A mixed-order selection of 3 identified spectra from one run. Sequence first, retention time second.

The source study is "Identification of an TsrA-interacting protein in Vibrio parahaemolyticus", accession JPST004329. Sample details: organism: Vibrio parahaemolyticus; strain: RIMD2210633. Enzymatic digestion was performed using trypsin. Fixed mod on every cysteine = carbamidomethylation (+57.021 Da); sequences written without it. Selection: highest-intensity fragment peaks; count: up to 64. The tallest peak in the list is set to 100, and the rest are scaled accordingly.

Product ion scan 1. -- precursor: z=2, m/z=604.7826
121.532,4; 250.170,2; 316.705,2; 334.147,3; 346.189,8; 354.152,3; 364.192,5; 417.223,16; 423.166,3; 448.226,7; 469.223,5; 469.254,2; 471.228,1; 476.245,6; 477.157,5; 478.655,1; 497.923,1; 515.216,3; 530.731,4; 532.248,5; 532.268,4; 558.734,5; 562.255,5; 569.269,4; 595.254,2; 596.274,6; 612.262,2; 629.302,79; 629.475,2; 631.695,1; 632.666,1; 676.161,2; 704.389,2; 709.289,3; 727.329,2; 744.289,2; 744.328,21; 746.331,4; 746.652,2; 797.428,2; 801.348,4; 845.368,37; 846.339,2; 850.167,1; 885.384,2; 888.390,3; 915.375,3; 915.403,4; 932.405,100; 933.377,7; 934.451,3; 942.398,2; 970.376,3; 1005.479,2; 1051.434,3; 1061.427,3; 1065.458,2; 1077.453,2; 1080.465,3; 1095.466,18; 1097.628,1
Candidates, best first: {"IYSTDPDAGNR": 0.99}
Labelled peaks: 346.189 = y3 | 417.223 = y4 | 532.248 = y5 | 629.302 = y6 | 744.328 = y7 | 845.368 = y8 | 932.405 = y9 | 1095.466 = y10 | 364.192 = b3 | 515.216 = y5-NH3 | 612.262 = y6-NH3 | 915.375 = y9-NH3 | 1077.453 = y10-H2O | 562.255 = b5-H2O | 596.274 = prec-NH3 2+
Recorded at 8.0 min

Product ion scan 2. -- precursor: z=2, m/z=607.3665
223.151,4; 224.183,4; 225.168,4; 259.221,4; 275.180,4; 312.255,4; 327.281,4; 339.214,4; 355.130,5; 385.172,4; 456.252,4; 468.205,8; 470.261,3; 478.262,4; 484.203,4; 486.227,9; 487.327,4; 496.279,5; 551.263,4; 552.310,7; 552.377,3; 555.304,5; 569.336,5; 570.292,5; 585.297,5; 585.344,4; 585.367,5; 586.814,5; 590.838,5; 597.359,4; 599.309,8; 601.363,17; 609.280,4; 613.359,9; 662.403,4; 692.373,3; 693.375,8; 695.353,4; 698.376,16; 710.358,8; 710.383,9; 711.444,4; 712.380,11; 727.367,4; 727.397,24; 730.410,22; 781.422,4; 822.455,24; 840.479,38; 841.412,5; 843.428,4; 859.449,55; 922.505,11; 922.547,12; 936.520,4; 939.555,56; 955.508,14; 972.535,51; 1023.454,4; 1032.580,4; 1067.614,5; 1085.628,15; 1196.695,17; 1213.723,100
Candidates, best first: {"KLLEENLVQK": 0.99}
Labelled peaks: 487.327 = y4 | 601.363 = y5 | 730.410 = y6 | 859.449 = y7 | 972.535 = y8 | 1085.628 = y9 | 613.359 = b5 | 727.397 = b6 | 840.479 = b7 | 939.555 = b8 | 1067.614 = b9 | 955.508 = y8-NH3 | 478.262 = y8-NH3 2+ | 710.383 = b6-NH3 | 327.281 = a3 | 1213.723 = prec
Recorded at 10.8 min

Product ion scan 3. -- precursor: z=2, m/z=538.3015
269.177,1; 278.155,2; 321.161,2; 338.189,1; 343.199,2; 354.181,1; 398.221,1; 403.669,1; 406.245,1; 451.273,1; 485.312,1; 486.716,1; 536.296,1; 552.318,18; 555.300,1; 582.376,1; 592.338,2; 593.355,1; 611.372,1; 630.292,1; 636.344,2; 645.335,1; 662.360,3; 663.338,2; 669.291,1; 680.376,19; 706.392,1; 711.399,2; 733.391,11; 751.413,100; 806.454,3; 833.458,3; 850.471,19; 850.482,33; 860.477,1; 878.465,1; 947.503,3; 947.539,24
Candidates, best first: {"GAPVAQTLYR": 0.99}
Labelled peaks: 338.189 = y2 | 451.273 = y3 | 552.318 = y4 | 680.376 = y5 | 751.413 = y6 | 850.482 = y7 | 947.539 = y8 | 321.161 = y2-NH3 | 662.360 = y5-H2O | 663.338 = y5-NH3 | 733.391 = y6-H2O | 833.458 = y7-NH3 | 343.199 = int. QTL
Recorded at 11.0 min